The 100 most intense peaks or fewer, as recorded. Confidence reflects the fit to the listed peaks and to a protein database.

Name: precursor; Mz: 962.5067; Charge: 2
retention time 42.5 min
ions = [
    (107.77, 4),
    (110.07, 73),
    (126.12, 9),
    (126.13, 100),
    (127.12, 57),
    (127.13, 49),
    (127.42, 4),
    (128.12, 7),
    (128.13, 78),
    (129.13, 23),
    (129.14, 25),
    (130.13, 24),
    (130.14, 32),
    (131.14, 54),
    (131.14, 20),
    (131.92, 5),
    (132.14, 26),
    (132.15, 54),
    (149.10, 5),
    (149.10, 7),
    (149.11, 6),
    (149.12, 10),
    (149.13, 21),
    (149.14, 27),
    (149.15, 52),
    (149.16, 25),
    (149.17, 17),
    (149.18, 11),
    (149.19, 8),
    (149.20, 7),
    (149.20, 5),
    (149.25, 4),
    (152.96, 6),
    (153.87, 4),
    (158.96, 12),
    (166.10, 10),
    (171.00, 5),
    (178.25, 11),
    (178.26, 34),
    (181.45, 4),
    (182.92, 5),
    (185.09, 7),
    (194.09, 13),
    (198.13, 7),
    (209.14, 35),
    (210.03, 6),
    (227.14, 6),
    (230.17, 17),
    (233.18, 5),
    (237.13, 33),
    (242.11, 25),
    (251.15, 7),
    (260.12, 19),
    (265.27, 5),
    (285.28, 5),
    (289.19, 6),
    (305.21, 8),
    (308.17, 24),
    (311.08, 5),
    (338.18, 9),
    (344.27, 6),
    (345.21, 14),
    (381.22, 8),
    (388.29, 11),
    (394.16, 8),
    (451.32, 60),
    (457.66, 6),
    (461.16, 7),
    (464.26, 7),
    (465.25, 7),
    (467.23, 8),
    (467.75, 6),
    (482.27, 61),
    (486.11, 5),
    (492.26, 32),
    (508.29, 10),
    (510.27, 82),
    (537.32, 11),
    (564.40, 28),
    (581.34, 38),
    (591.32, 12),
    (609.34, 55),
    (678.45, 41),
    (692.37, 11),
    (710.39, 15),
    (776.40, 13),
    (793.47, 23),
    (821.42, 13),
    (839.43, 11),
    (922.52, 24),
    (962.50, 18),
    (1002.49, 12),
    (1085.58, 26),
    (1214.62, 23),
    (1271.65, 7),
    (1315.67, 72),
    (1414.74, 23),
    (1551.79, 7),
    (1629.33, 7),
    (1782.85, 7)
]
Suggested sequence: TTGLHVTEYEDNLK(+304.21)
Match confidence: very strong
Could also be: none close
PTMs: a TMTpro tag on K14
Calculated monoisotopic mass: 1922.9910 Da
Error: +4.1 ppm
Intensity explained: 75%
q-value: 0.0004
Species: Mus musculus
Neutral mass: 1922.999 Da
Residues whose order the peaks leave open: T1-G3
Assigned peaks: 110.07 imm(H), 126.12 tag reporter, 126.13 tag reporter, 127.12 tag reporter, 127.13 tag reporter, 128.12 tag reporter, 128.13 tag reporter, 129.13 tag reporter, 129.14 tag reporter, 130.13 tag reporter, 130.14 tag reporter, 131.14 tag reporter, 131.14 tag reporter, 132.14 tag reporter, 132.15 tag reporter, 185.09 b(2)-H2O, 209.14 int HV-CO, 237.13 int HV, 242.11 b(3)-H2O, 251.15 int LH, 260.12 b(3), 305.21 tag ion, 308.17 int GLH, 338.18 int HVT, 394.16 int TEY, 451.32 y(1), 467.23 int HVTE, 482.27 a(5), 492.26 b(5)-H2O, 510.27 b(5), 564.40 y(2), 581.34 a(6), 591.32 b(6)-H2O, 609.34 b(6), 678.45 y(3), 692.37 b(7)-H2O, 710.39 b(7), 776.40 y(10) 2+, 793.47 y(4), 821.42 b(8)-H2O, 839.43 b(8), 922.52 y(5), 962.50 parent 2+, 1002.49 b(9), 1085.58 y(6), 1214.62 y(7), 1315.67 y(8), 1414.74 y(9), 1551.79 y(10)

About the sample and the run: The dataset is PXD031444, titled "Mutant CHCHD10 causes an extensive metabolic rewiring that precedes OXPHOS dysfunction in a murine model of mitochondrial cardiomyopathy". Derived from Mus musculus. Sample details: material: heart. Protease for the digest: trypsin. Setup: Orbitrap Fusion Lumos, HCD.